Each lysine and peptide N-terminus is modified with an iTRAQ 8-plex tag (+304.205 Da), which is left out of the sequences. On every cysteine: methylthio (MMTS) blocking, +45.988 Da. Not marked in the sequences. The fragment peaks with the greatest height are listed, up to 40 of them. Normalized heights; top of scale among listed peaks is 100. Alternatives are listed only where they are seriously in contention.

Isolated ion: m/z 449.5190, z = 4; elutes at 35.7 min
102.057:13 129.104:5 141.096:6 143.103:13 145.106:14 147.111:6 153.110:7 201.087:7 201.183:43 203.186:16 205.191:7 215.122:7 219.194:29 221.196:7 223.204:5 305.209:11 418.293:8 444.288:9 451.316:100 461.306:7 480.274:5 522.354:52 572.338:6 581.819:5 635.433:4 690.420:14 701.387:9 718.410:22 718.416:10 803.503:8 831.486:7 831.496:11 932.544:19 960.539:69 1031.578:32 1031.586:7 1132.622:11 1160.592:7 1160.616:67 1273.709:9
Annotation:
| m/z | ion |
|---|---|
| 451.316 | y1 +K |
| 522.354 | y2 +A |
| 635.433 | y3 +L |
| 461.306 | b1 +R |
| 718.416 | b3 +QE |
| 831.496 | b4 +L |
| 960.539 | b5 +E |
| 1031.578 | b6 +A |
| 1160.616 | b7 +E |
| 1273.709 | b8 +L |
| 572.338 | b2-NH3 |
| 701.387 | b3-NH3 |
| 690.420 | a3 |
| 803.503 | a4 |
| 932.544 | a5 |
| 1132.622 | a7 |
| 201.087 | internal EA |
ID: RQELEAELAK - confident
PTMs: only the fixed ones; Chemical formula: C64[13C]14H135N21[15N]2O24; Theoretical neutral mass: 1794.0461 Da; Bond coverage: 8 of 9; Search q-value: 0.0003

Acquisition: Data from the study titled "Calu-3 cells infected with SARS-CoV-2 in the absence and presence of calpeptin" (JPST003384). The sample is from Homo sapiens. Experimental condition: strain: Calu-3; material: cells. Cleavage enzyme: trypsin. Recorded on TripleTOF 5600.